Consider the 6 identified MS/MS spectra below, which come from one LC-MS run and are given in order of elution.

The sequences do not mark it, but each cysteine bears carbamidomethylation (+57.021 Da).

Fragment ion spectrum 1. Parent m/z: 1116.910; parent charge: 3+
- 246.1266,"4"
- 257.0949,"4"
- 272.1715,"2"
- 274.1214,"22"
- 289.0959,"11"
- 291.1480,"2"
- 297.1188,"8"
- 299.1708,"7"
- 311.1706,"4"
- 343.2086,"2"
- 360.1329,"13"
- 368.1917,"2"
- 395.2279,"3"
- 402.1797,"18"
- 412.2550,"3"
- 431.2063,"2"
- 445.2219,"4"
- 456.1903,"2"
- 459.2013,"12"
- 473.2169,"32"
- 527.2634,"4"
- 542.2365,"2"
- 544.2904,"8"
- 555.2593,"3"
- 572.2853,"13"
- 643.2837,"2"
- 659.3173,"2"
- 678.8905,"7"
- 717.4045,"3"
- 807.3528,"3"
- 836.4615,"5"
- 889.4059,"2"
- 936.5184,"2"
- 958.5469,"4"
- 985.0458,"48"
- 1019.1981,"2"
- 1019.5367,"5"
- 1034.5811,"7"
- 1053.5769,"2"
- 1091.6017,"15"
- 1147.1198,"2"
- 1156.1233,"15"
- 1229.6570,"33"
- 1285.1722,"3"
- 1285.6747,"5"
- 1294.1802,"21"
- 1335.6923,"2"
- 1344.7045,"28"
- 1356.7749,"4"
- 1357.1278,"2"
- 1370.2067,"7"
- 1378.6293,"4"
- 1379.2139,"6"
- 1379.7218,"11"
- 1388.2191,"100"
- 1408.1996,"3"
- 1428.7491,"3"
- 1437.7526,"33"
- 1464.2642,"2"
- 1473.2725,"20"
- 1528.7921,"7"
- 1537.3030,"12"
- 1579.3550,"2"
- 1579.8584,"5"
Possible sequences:
1) LCQAVSTEFENVPSLSLDRLEQLGAFVAPR at M+2 [99%]
Modified residues: only the fixed ones | Formula: C147H236N40O47S | Bond coverage: 18 of 29 | Source protein: N5-carboxyaminoimidazole ribonucleotide synthase (purK, Q0KE51) | Taxon: Cupriavidus necator
Peak labels:
- 246.1266,"4" = a2+
- 257.0949,"4" = none
- 272.1715,"2" = y2+
- 274.1214,"22" = b2+
- 289.0959,"11" = internal CQ
- 291.1480,"2" = none
- 297.1188,"8" = none
- 299.1708,"7" = internal QAV
- 311.1706,"4" = internal NVP
- 343.2086,"2" = y3+
- 360.1329,"13" = internal CQA
- 368.1917,"2" = none
- 395.2279,"3" = none
- 402.1797,"18" = b3+
- 412.2550,"3" = none
- 431.2063,"2" = none
- 445.2219,"4" = a4+
- 456.1903,"2" = b4-NH3+
- 459.2013,"12" = internal CQAV
- 473.2169,"32" = b4+
- 527.2634,"4" = none
- 542.2365,"2" = none
- 544.2904,"8" = a5+
- 555.2593,"3" = b5-NH3+
- 572.2853,"13" = b5+
- 643.2837,"2" = none
- 659.3173,"2" = b6+
- 678.8905,"7" = y12++
- 717.4045,"3" = y7+
- 807.3528,"3" = none
- 836.4615,"5" = y15++
- 889.4059,"2" = b8+
- 936.5184,"2" = y17++
- 958.5469,"4" = y9+
- 985.0458,"48" = y18++
- 1019.1981,"2" = none
- 1019.5367,"5" = none
- 1034.5811,"7" = y19++
- 1053.5769,"2" = none
- 1091.6017,"15" = y20++
- 1147.1198,"2" = y21-H2O++
- 1156.1233,"15" = y21++
- 1229.6570,"33" = y22++
- 1285.1722,"3" = y23-H2O++
- 1285.6747,"5" = y23-NH3++
- 1294.1802,"21" = y23++
- 1335.6923,"2" = y24-H2O++
- 1344.7045,"28" = y24++
- 1356.7749,"4" = y12+
- 1357.1278,"2" = none
- 1370.2067,"7" = none
- 1378.6293,"4" = b12+
- 1379.2139,"6" = y25-H2O++
- 1379.7218,"11" = y25-H2O++ iso1
- 1388.2191,"100" = y25++
- 1408.1996,"3" = none
- 1428.7491,"3" = y26-H2O++
- 1437.7526,"33" = y26++
- 1464.2642,"2" = y27-H2O++
- 1473.2725,"20" = y27++
- 1528.7921,"7" = y28-NH3++
- 1537.3030,"12" = y28++
- 1579.3550,"2" = none
- 1579.8584,"5" = none

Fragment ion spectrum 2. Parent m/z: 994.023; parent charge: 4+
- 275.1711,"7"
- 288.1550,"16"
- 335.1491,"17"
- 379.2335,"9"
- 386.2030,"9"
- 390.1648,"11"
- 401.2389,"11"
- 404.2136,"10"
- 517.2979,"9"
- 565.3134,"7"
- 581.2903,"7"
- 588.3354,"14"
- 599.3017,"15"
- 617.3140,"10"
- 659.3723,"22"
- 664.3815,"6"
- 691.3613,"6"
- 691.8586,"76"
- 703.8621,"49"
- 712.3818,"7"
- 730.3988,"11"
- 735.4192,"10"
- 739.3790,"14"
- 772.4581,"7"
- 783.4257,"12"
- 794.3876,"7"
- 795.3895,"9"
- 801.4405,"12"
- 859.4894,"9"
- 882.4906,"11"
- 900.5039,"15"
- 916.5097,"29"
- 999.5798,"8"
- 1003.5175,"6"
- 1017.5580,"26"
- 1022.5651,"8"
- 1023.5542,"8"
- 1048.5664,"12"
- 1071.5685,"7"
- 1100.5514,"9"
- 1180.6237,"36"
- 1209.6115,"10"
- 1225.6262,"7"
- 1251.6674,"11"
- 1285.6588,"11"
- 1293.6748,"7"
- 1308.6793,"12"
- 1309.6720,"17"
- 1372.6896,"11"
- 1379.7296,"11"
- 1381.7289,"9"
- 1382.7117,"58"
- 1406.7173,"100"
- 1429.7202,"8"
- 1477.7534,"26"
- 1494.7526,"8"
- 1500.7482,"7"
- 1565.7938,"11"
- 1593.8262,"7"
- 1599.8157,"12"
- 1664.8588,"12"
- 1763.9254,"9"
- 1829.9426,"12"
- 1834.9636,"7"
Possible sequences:
1) STVLSEIAVVDAGAASAMRPPALWVAPEYTGSIAALEQK at M+3 [99%]
Modified residues: none | Formula: C177H285N45O56S | Bond coverage: 22 of 38 | Source protein: Adenosine 5'-phosphosulfate reductase (cysH, Q0K7E8) | Taxon: Cupriavidus necator
Peak labels:
- 275.1711,"7" = y2+
- 288.1550,"16" = b3+
- 335.1491,"17" = none
- 379.2335,"9" = internal PPAL
- 386.2030,"9" = y3-H2O+
- 390.1648,"11" = internal PEY
- 401.2389,"11" = b4+
- 404.2136,"10" = y3+
- 517.2979,"9" = y4+
- 565.3134,"7" = internal PPALW
- 581.2903,"7" = none
- 588.3354,"14" = y5+
- 599.3017,"15" = b6-H2O+
- 617.3140,"10" = b6+
- 659.3723,"22" = y6+
- 664.3815,"6" = internal PPALWV
- 691.3613,"6" = none
- 691.8586,"76" = none
- 703.8621,"49" = y13++
- 712.3818,"7" = b7-H2O+
- 730.3988,"11" = b7+
- 735.4192,"10" = none
- 739.3790,"14" = y14++
- 772.4581,"7" = y7+
- 783.4257,"12" = b8-H2O+
- 794.3876,"7" = none
- 795.3895,"9" = none
- 801.4405,"12" = b8+
- 859.4894,"9" = y8+
- 882.4906,"11" = b9-H2O+
- 900.5039,"15" = b9+
- 916.5097,"29" = y9+
- 999.5798,"8" = b10+
- 1003.5175,"6" = b21-H2O++
- 1017.5580,"26" = y10+
- 1022.5651,"8" = none
- 1023.5542,"8" = none
- 1048.5664,"12" = none
- 1071.5685,"7" = none
- 1100.5514,"9" = none
- 1180.6237,"36" = y11+
- 1209.6115,"10" = none
- 1225.6262,"7" = none
- 1251.6674,"11" = none
- 1285.6588,"11" = none
- 1293.6748,"7" = y24++
- 1308.6793,"12" = none
- 1309.6720,"17" = y12+
- 1372.6896,"11" = none
- 1379.7296,"11" = none
- 1381.7289,"9" = none
- 1382.7117,"58" = none
- 1406.7173,"100" = y13+
- 1429.7202,"8" = none
- 1477.7534,"26" = y14+
- 1494.7526,"8" = none
- 1500.7482,"7" = none
- 1565.7938,"11" = none
- 1593.8262,"7" = none
- 1599.8157,"12" = b32++
- 1664.8588,"12" = none
- 1763.9254,"9" = none
- 1829.9426,"12" = b19+
- 1834.9636,"7" = none

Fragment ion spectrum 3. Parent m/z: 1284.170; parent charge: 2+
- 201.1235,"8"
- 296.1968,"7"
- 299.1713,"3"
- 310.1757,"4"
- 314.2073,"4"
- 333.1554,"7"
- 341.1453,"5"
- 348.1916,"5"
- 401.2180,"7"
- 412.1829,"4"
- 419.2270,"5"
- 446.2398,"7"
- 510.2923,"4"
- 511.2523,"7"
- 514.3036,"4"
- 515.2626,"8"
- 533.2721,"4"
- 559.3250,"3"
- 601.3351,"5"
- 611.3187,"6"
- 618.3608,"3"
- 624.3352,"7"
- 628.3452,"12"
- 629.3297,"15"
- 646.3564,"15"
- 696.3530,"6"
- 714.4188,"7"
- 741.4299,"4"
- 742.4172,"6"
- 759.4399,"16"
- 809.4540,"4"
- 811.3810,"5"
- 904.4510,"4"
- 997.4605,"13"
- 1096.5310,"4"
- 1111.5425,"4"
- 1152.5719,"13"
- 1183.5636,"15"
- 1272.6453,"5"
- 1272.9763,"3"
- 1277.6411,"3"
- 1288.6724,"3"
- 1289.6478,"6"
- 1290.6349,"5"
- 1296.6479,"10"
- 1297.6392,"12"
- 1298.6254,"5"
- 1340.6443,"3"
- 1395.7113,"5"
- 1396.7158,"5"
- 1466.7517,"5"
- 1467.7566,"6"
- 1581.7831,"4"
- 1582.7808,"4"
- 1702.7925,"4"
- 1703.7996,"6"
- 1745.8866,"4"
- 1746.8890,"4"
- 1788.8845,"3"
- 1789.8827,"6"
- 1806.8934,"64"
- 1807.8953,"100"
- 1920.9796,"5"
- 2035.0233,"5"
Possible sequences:
1) ISLFANIPQDAVISVWDADSIYK at M+2 [99%]
Modified residues: none | Formula: C119H181N27O36 | Bond coverage: 15 of 22 | Source protein: CTP synthase (pyrG, Q0KCE5) | Taxon: Cupriavidus necator
Peak labels:
- 201.1235,"8" = b2+
- 296.1968,"7" = b3-H2O+
- 299.1713,"3" = internal ANI
- 310.1757,"4" = y2+
- 314.2073,"4" = b3+
- 333.1554,"7" = internal FAN
- 341.1453,"5" = internal PQD
- 348.1916,"5" = internal SLF
- 401.2180,"7" = none
- 412.1829,"4" = internal PQDA
- 419.2270,"5" = internal SLFA
- 446.2398,"7" = internal LFAN
- 510.2923,"4" = y4+
- 511.2523,"7" = internal PQDAV
- 514.3036,"4" = b5-H2O+
- 515.2626,"8" = none
- 533.2721,"4" = none
- 559.3250,"3" = none
- 601.3351,"5" = none
- 611.3187,"6" = none
- 618.3608,"3" = a6+
- 624.3352,"7" = internal PQDAVI
- 628.3452,"12" = b6-H2O+
- 629.3297,"15" = b6-NH3+
- 646.3564,"15" = b6+
- 696.3530,"6" = y6+
- 714.4188,"7" = none
- 741.4299,"4" = b7-H2O+
- 742.4172,"6" = b7-NH3+
- 759.4399,"16" = b7+
- 809.4540,"4" = none
- 811.3810,"5" = y7+
- 904.4510,"4" = none
- 997.4605,"13" = y8+
- 1096.5310,"4" = y9+
- 1111.5425,"4" = none
- 1152.5719,"13" = none
- 1183.5636,"15" = y10+
- 1272.6453,"5" = none
- 1272.9763,"3" = none
- 1277.6411,"3" = none
- 1288.6724,"3" = none
- 1289.6478,"6" = none
- 1290.6349,"5" = none
- 1296.6479,"10" = y11+
- 1297.6392,"12" = none
- 1298.6254,"5" = none
- 1340.6443,"3" = none
- 1395.7113,"5" = y12+
- 1396.7158,"5" = y12+ iso1
- 1466.7517,"5" = y13+
- 1467.7566,"6" = y13+ iso1
- 1581.7831,"4" = y14+
- 1582.7808,"4" = y14+ iso1
- 1702.7925,"4" = none
- 1703.7996,"6" = none
- 1745.8866,"4" = none
- 1746.8890,"4" = none
- 1788.8845,"3" = y16-H2O+
- 1789.8827,"6" = y16-H2O+ iso1
- 1806.8934,"64" = y16+
- 1807.8953,"100" = y16+ iso1
- 1920.9796,"5" = none
- 2035.0233,"5" = none

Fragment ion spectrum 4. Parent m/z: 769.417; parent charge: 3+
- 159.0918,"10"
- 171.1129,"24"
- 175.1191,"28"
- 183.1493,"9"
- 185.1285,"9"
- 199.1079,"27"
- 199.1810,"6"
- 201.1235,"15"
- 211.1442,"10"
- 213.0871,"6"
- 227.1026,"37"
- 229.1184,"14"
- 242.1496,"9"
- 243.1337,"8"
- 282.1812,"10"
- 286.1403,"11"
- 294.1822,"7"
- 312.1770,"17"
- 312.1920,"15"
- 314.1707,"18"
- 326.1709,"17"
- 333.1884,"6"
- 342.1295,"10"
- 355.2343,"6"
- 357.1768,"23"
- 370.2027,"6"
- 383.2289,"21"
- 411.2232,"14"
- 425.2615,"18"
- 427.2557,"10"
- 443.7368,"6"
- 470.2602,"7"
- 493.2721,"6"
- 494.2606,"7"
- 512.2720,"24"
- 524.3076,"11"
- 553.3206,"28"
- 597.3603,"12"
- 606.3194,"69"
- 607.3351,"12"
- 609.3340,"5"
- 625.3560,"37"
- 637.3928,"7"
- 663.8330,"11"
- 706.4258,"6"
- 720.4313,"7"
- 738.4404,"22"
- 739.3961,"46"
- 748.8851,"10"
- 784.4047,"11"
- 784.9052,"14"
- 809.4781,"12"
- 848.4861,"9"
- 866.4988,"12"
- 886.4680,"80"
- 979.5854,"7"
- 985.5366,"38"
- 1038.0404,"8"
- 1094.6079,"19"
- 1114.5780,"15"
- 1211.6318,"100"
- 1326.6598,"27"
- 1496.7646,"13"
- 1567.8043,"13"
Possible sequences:
1) TPLAELIAGLDPEVFWQIHR at M+1 [95%]
Modified residues: none | Formula: C108H165N27O29 | Bond coverage: 18 of 19 | Source protein: Response regulator containing a LytTR DNA-binding domain (H16_A3389, Q0K6B3) | Taxon: Cupriavidus necator
Peak labels:
- 159.0918,"10" = Imm-W
- 171.1129,"24" = a2+
- 175.1191,"28" = y1+
- 183.1493,"9" = internal PL-CO
- 185.1285,"9" = internal LA
- 199.1079,"27" = b2+
- 199.1810,"6" = none
- 201.1235,"15" = internal LD-CO
- 211.1442,"10" = internal PL
- 213.0871,"6" = internal DP
- 227.1026,"37" = internal PE
- 229.1184,"14" = internal LD
- 242.1496,"9" = internal QI
- 243.1337,"8" = internal EL
- 282.1812,"10" = internal PLA
- 286.1403,"11" = internal GLD
- 294.1822,"7" = b3-H2O+
- 312.1770,"17" = y2+
- 312.1920,"15" = b3+
- 314.1707,"18" = internal LAE
- 326.1709,"17" = internal LDP
- 333.1884,"6" = none
- 342.1295,"10" = internal DPE
- 355.2343,"6" = a4+
- 357.1768,"23" = internal AGLD
- 370.2027,"6" = y5++
- 383.2289,"21" = b4+
- 411.2232,"14" = internal PLAE
- 425.2615,"18" = y3+
- 427.2557,"10" = internal LAEL
- 443.7368,"6" = y6++
- 470.2602,"7" = none
- 493.2721,"6" = y7++
- 494.2606,"7" = b5-H2O+
- 512.2720,"24" = b5+
- 524.3076,"11" = internal PLAEL
- 553.3206,"28" = y4+
- 597.3603,"12" = a6+
- 606.3194,"69" = y9++
- 607.3351,"12" = none
- 609.3340,"5" = none
- 625.3560,"37" = b6+
- 637.3928,"7" = internal PLAELI
- 663.8330,"11" = y10++
- 706.4258,"6" = none
- 720.4313,"7" = b7-H2O+
- 738.4404,"22" = b7+
- 739.3961,"46" = y5+
- 748.8851,"10" = y12++
- 784.4047,"11" = y13++
- 784.9052,"14" = y13++ iso1
- 809.4781,"12" = b8+
- 848.4861,"9" = b9-H2O+
- 866.4988,"12" = b9+
- 886.4680,"80" = y6+
- 979.5854,"7" = b10+
- 985.5366,"38" = y7+
- 1038.0404,"8" = none
- 1094.6079,"19" = b11+
- 1114.5780,"15" = y8+
- 1211.6318,"100" = y9+
- 1326.6598,"27" = y10+
- 1496.7646,"13" = y12+
- 1567.8043,"13" = y13+

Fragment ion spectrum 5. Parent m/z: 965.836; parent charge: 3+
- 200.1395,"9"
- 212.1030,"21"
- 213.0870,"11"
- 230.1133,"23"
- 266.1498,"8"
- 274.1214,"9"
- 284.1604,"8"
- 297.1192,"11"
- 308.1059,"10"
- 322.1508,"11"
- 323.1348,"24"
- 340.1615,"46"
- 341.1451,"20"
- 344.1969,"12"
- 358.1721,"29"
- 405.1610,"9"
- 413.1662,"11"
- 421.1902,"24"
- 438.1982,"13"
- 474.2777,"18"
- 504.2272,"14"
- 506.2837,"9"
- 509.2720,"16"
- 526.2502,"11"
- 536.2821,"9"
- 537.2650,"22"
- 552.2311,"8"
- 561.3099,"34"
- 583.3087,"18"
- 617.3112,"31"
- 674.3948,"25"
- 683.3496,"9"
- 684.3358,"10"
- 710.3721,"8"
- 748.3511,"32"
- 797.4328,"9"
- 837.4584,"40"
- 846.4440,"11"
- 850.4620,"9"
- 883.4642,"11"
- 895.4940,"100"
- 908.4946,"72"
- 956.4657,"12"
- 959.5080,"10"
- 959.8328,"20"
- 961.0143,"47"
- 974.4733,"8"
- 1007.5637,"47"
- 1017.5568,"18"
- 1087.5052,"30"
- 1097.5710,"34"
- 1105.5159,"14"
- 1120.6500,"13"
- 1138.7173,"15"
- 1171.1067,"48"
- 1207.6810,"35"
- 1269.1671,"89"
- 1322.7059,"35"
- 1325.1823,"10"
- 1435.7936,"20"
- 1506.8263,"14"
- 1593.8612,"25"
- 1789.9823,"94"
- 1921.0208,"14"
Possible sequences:
1) QTQPVFCLMPVSALDSLVAYLSGGGRK at M+1 [99%]
Modified residues: only the fixed ones | Formula: C128H208N34O38S2 | Bond coverage: 19 of 26 | Source protein: Molybdenum cofactor guanylyltransferase (mobA, Q0K8K6) | Taxon: Cupriavidus necator
Peak labels:
- 200.1395,"9" = none
- 212.1030,"21" = b2-H2O+
- 213.0870,"11" = b2-NH3+
- 230.1133,"23" = b2+
- 266.1498,"8" = internal PVS-H2O
- 274.1214,"9" = internal CL
- 284.1604,"8" = internal PVS
- 297.1192,"11" = none
- 308.1059,"10" = internal FC
- 322.1508,"11" = none
- 323.1348,"24" = none
- 340.1615,"46" = b3-H2O+
- 341.1451,"20" = b3-NH3+
- 344.1969,"12" = internal PVF
- 358.1721,"29" = b3+
- 405.1610,"9" = internal CLM
- 413.1662,"11" = none
- 421.1902,"24" = internal FCL
- 438.1982,"13" = b4-NH3+
- 474.2777,"18" = y5+
- 504.2272,"14" = internal PVFC
- 506.2837,"9" = none
- 509.2720,"16" = none
- 526.2502,"11" = none
- 536.2821,"9" = b5-H2O+
- 537.2650,"22" = b5-NH3+
- 552.2311,"8" = internal FCLM
- 561.3099,"34" = y6+
- 583.3087,"18" = internal PVSALD
- 617.3112,"31" = internal PVFCL
- 674.3948,"25" = y7+
- 683.3496,"9" = b6-H2O+
- 684.3358,"10" = b6-NH3+
- 710.3721,"8" = none
- 748.3511,"32" = internal PVFCLM
- 797.4328,"9" = y16++
- 837.4584,"40" = y8+
- 846.4440,"11" = y24+++
- 850.4620,"9" = none
- 883.4642,"11" = none
- 895.4940,"100" = y18++
- 908.4946,"72" = y9+
- 956.4657,"12" = b8-H2O+
- 959.5080,"10" = none
- 959.8328,"20" = p-NH3+++
- 961.0143,"47" = y19++
- 974.4733,"8" = b8+
- 1007.5637,"47" = y10+
- 1017.5568,"18" = y20++
- 1087.5052,"30" = b9-H2O+
- 1097.5710,"34" = y21++
- 1105.5159,"14" = b9+
- 1120.6500,"13" = y11+
- 1138.7173,"15" = none
- 1171.1067,"48" = y22++
- 1207.6810,"35" = y12+
- 1269.1671,"89" = y24++
- 1322.7059,"35" = y13+
- 1325.1823,"10" = none
- 1435.7936,"20" = y14+
- 1506.8263,"14" = y15+
- 1593.8612,"25" = y16+
- 1789.9823,"94" = y18+
- 1921.0208,"14" = y19+

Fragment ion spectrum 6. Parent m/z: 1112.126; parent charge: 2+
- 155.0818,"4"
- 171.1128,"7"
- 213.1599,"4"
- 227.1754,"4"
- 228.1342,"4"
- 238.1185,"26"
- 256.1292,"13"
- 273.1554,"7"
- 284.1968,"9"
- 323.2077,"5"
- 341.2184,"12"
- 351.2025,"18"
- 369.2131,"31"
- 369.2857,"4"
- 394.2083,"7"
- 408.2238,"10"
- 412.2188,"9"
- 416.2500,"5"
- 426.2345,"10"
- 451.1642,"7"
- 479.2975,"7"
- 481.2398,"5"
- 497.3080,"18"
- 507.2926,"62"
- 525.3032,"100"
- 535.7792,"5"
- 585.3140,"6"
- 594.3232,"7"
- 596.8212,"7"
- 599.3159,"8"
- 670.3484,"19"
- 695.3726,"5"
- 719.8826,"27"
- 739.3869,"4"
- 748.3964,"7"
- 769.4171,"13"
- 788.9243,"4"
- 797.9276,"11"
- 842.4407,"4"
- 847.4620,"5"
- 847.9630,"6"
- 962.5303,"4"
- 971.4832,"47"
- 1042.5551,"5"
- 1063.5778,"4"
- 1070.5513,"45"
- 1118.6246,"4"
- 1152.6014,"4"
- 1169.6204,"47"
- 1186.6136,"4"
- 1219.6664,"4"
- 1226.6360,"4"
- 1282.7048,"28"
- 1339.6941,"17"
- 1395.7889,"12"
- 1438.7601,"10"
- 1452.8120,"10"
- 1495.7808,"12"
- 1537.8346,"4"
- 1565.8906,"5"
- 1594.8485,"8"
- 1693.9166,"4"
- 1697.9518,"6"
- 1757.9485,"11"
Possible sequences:
1) GVPGTIPPNATLTFEVVLLGIGG at M+1 [90%]
Modified residues: none | Formula: C103H168N24O30 | Bond coverage: 8 of 22 | Source protein: Peptidyl-prolyl cis-trans isomerase (H16_B2178, Q0JZ64) | Taxon: Cupriavidus necator
Peak labels:
- 155.0818,"4" = none
- 171.1128,"7" = none
- 213.1599,"4" = none
- 227.1754,"4" = none
- 228.1342,"4" = y3-H2O+
- 238.1185,"26" = internal PGT-H2O
- 256.1292,"13" = internal PGT
- 273.1554,"7" = none
- 284.1968,"9" = internal LLG
- 323.2077,"5" = none
- 341.2184,"12" = internal LGIG
- 351.2025,"18" = none
- 369.2131,"31" = internal PGTI
- 369.2857,"4" = none
- 394.2083,"7" = b5-H2O+
- 408.2238,"10" = none
- 412.2188,"9" = b5+
- 416.2500,"5" = y5+
- 426.2345,"10" = none
- 451.1642,"7" = none
- 479.2975,"7" = none
- 481.2398,"5" = internal PPNAT
- 497.3080,"18" = a6+
- 507.2926,"62" = b6-H2O+
- 525.3032,"100" = b6+
- 535.7792,"5" = none
- 585.3140,"6" = none
- 594.3232,"7" = internal PPNATL
- 596.8212,"7" = none
- 599.3159,"8" = none
- 670.3484,"19" = none
- 695.3726,"5" = none
- 719.8826,"27" = none
- 739.3869,"4" = none
- 748.3964,"7" = none
- 769.4171,"13" = none
- 788.9243,"4" = none
- 797.9276,"11" = none
- 842.4407,"4" = none
- 847.4620,"5" = none
- 847.9630,"6" = none
- 962.5303,"4" = none
- 971.4832,"47" = none
- 1042.5551,"5" = none
- 1063.5778,"4" = none
- 1070.5513,"45" = none
- 1118.6246,"4" = b12+
- 1152.6014,"4" = none
- 1169.6204,"47" = none
- 1186.6136,"4" = none
- 1219.6664,"4" = b13+
- 1226.6360,"4" = none
- 1282.7048,"28" = none
- 1339.6941,"17" = none
- 1395.7889,"12" = none
- 1438.7601,"10" = none
- 1452.8120,"10" = none
- 1495.7808,"12" = b15+
- 1537.8346,"4" = none
- 1565.8906,"5" = none
- 1594.8485,"8" = b16+
- 1693.9166,"4" = b17+
- 1697.9518,"6" = y17+
- 1757.9485,"11" = none

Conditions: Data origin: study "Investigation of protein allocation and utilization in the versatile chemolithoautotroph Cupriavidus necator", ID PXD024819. Source organism: Cupriavidus necator H16. Sample details: strain: H16 (DSM 428); genome: GCA_000009285.2; material: whole cells; setting: chemostat steady state; medium: minimal medium, ammonium limitation (fructose carbon source); dilution rate: 0.20 per hour. Peptides were generated by digestion with trypsin. Instrument used: Q Exactive HF. Fragmentation used: HCD.